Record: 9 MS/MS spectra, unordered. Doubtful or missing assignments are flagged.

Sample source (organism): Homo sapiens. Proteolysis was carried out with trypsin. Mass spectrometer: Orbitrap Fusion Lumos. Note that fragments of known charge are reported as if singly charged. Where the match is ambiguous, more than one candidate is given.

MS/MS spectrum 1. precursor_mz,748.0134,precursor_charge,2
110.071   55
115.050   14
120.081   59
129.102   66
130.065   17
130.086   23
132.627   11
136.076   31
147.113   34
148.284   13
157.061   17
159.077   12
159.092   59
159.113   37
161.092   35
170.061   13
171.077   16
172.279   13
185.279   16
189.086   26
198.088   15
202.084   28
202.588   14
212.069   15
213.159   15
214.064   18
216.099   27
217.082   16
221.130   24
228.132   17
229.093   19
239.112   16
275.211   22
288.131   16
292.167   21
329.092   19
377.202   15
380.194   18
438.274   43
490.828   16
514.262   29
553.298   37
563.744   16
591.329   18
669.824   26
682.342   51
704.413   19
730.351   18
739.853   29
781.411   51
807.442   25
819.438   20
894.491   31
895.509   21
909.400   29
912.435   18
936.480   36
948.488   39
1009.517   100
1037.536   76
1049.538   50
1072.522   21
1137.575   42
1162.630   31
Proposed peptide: no reliable match

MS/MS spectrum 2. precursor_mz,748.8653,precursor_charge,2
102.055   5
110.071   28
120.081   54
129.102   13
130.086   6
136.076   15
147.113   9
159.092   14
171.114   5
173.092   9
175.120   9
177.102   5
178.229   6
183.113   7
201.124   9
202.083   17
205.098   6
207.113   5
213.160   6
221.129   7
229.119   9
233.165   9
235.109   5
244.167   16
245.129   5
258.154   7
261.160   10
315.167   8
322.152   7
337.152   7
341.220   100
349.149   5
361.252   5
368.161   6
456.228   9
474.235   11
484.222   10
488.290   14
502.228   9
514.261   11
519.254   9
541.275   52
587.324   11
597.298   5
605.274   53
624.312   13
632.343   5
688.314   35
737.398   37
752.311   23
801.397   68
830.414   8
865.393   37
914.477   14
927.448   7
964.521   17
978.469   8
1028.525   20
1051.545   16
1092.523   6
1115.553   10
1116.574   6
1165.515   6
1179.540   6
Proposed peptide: LGFSNIIM(ox)PGEM(ox)R - 0.98
Elemental formula: C64H105N17O20S2
Intensity explained: 57%
Taxon: Homo sapiens
Order not shown by the fragments: L1-G2, P9-E11
Explained peaks: 102.055 [Imm-E], 120.081 [Imm-F], 171.114 [b2], 175.120 [y1], 315.167 [int(SNI)], 322.152 [y2], 341.220 [int(NII)], 349.149 [int(FSN)], 502.228 [b5-NH3], 519.254 [b5], 541.275 [y5-CH4SO], 605.274 [y5], 632.343 [b6], 688.314 [y6-CH4SO], 752.311 [y6], 801.397 [y7-CH4SO], 865.393 [y7], 914.477 [y8-CH4SO], 978.469 [y8], 1028.525 [b10-H2O], 1092.523 [y9], 1115.553 [y10-CH4SO], 1179.540 [y10]

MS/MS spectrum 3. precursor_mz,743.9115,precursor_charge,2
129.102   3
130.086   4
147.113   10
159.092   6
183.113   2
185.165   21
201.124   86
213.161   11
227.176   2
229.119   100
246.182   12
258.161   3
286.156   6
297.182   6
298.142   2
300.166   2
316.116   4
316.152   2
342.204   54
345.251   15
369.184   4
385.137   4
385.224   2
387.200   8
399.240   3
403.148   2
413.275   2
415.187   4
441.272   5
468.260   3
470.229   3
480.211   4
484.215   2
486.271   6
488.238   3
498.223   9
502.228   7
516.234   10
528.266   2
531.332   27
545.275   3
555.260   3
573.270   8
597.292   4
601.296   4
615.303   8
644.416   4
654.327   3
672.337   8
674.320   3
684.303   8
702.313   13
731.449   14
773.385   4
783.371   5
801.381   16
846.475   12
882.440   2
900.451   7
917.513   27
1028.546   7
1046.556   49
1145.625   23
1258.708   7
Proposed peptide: DILVEADSLWVVK - 0.99
Elemental formula: C69H111N15O21
Intensity explained: 77%
Taxon: Homo sapiens
Order not shown by the fragments: D1-I2
Explained peaks: 129.102 [y1-H2O], 130.086 [y1-NH3], 147.113 [y1], 159.092 [Imm-W], 185.165 [int(LV-CO)], 201.124 [a2], 213.161 [int(LV)], 227.176 [int(IL)], 229.119 [b2], 246.182 [y2], 258.161 [int(WV-CO)], 286.156 [int(WV)], 298.142 [int(DSL-H2O)], 316.116 [int(EAD)], 316.152 [int(DSL)], 342.204 [b3], 345.251 [y3], 385.224 [int(WVV)], 399.240 [int(LWV)], 403.148 [int(EADS)], 413.275 [a4], 415.187 [int(VEAD)], 441.272 [b4], 486.271 [int(SLWV)], 502.228 [int(DSLW)], 531.332 [y4], 644.416 [y5], 731.449 [y6], 846.475 [y7], 917.513 [y8], 1028.546 [y9-H2O], 1046.556 [y9], 1145.625 [y10], 1258.708 [y11]

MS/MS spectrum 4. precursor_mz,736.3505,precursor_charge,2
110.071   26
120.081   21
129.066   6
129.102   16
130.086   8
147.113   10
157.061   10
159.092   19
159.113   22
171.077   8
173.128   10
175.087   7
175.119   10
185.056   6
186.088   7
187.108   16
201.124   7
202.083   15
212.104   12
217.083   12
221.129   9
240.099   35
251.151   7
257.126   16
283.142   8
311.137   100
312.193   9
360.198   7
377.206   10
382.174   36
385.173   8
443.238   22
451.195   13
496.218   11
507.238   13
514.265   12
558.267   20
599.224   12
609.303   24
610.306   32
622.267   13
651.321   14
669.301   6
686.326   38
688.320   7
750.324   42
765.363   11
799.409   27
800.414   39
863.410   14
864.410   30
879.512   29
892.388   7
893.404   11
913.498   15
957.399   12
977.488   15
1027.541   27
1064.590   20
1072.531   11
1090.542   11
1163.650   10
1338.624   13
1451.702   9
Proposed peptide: (pyro)-QQAANLLQDM(ox)GQR - 0.99
Elemental formula: C59H98N20O22S
Intensity explained: 43%
Taxon: Homo sapiens
Order not shown by the fragments: Q1-Q2, G11-Q12
Explained peaks: 175.119 [y1], 212.104 [a2], 240.099 [b2], 257.126 [int(AAN)], 283.142 [a3], 311.137 [b3], 360.198 [y3], 382.174 [b4], 443.238 [y4-CH4SO], 496.218 [b5], 507.238 [y4], 558.267 [y5-CH4SO], 609.303 [b6], 622.267 [y5], 686.326 [y6-CH4SO], 750.324 [y6], 799.409 [y7-CH4SO], 863.410 [y7], 1072.531 [y9-H2O], 1090.542 [y9]

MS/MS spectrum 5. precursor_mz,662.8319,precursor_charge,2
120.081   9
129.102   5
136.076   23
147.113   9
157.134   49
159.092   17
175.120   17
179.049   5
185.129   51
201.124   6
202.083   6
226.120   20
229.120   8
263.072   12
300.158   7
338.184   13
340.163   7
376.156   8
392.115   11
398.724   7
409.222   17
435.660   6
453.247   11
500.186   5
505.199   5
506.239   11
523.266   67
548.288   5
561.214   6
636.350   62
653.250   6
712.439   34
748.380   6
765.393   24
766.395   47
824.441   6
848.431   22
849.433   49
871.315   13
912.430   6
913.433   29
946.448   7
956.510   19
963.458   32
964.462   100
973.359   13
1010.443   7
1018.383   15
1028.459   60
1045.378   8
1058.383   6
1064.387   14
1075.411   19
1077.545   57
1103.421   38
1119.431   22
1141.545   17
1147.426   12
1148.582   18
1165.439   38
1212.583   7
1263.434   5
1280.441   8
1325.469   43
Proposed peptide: LALDM(ox)EINAYR - 0.99
Elemental formula: C57H93N15O19S
Intensity explained: 33%
Taxon: Homo sapiens
Order not shown by the fragments: L1-A2, L3-D4
Explained peaks: 136.076 [Imm-Y], 157.134 [a2], 175.120 [y1], 185.129 [b2], 300.158 [int(ALD)], 338.184 [y2], 376.156 [int(LDM(ox))], 392.115 [int(DM(ox)E)], 409.222 [y3], 505.199 [int(LDM(ox)E)], 506.239 [y4-NH3], 523.266 [y4], 636.350 [y5], 765.393 [y6], 848.431 [y7-CH4SO], 912.430 [y7], 963.458 [y8-CH4SO]

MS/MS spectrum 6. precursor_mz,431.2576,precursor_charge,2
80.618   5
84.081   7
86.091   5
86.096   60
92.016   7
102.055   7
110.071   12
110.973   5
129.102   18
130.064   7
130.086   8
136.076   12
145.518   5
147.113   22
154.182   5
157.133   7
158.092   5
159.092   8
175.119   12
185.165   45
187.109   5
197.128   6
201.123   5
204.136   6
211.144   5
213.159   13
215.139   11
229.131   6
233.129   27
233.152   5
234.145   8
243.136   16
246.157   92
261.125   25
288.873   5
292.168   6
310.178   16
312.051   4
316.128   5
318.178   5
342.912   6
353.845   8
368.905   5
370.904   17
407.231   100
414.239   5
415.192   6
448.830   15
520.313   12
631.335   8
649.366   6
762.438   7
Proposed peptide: VLEIPYK - 0.95
Elemental formula: C42H68N8O11
Intensity explained: 59%
Order not shown by the fragments: none
Explained peaks: 84.081 [Imm-K-NH3], 86.096 [Imm-L/I], 102.055 [Imm-E], 129.102 [y1-H2O], 130.086 [y1-NH3], 136.076 [Imm-Y], 147.113 [y1], 185.165 [a2], 211.144 [int(IP)], 213.159 [b2], 215.139 [int(LE-CO)], 233.129 [int(PY-CO)], 243.136 [int(LE)], 261.125 [int(PY)], 292.168 [y2-H2O], 310.178 [y2], 407.231 [y3], 520.313 [y4], 631.335 [y5-H2O], 649.366 [y5], 762.438 [y6]

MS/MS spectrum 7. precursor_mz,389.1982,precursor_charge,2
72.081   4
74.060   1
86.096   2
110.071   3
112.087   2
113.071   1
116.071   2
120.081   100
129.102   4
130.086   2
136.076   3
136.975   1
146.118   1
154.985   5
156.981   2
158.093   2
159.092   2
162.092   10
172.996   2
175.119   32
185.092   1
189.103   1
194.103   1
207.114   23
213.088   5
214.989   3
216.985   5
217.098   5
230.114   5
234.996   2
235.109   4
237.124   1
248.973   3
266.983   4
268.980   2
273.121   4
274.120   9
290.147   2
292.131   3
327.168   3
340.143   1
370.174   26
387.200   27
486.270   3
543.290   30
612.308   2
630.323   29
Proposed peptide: FSGVPDR - 0.95
Elemental formula: C34H52N10O11
Intensity explained: 81%
Order not shown by the fragments: none
Explained peaks: 72.081 [Imm-V], 112.087 [Imm-R-NH3], 120.081 [Imm-F], 158.093 [y1-NH3], 175.119 [y1], 185.092 [int(PD-CO)], 207.114 [a2], 213.088 [int(PD)], 217.098 [b2-H2O], 235.109 [b2], 273.121 [y2-NH3], 274.120 [b3-H2O], 290.147 [y2], 292.131 [b3], 370.174 [y3-NH3], 387.200 [y3], 486.270 [y4], 543.290 [y5], 612.308 [y6-H2O], 630.323 [y6]

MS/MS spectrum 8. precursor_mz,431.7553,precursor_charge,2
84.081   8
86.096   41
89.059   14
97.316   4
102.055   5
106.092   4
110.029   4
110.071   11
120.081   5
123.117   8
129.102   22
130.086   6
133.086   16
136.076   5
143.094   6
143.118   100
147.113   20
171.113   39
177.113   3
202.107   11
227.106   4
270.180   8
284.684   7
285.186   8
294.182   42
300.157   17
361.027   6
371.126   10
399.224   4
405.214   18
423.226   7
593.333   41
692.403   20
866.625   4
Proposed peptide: GLVGIEFK - 0.80
Explained peaks: 84.081 [Imm-K-NH3], 86.096 [Imm-L/I], 102.055 [Imm-E], 120.081 [Imm-F], 129.102 [y1-H2O], 130.086 [y1-NH3], 143.118 [a2], 147.113 [y1], 171.113 [b2], 270.180 [b3], 294.182 [y2], 300.157 [int(GIE)], 399.224 [int(VGIE)], 405.214 [y3-H2O], 423.226 [y3], 593.333 [y5], 692.403 [y6]

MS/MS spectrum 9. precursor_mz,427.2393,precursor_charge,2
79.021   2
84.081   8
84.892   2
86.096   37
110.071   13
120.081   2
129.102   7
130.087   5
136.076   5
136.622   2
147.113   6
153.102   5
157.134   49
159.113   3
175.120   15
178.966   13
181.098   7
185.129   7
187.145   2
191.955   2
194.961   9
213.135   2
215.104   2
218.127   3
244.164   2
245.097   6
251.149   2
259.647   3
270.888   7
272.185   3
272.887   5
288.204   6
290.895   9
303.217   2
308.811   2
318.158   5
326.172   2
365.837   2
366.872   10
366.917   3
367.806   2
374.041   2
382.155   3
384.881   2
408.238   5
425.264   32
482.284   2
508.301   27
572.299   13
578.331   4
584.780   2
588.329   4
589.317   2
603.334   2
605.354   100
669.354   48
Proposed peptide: ALPM(ox)HIR - 0.85
Elemental formula: C37H64N12O9S
Intensity explained: 69%
Taxon: Bos taurus
Order not shown by the fragments: A1-L2
Explained peaks: 86.096 [Imm-L/I], 110.071 [Imm-H], 157.134 [a2], 175.120 [y1], 185.129 [b2], 245.097 [int(PM(ox))], 251.149 [int(HI)], 288.204 [y2], 382.155 [int(PM(ox)H)], 408.238 [y3-NH3], 425.264 [y3], 508.301 [y4-CH4SO], 572.299 [y4], 605.354 [y5-CH4SO], 669.354 [y5]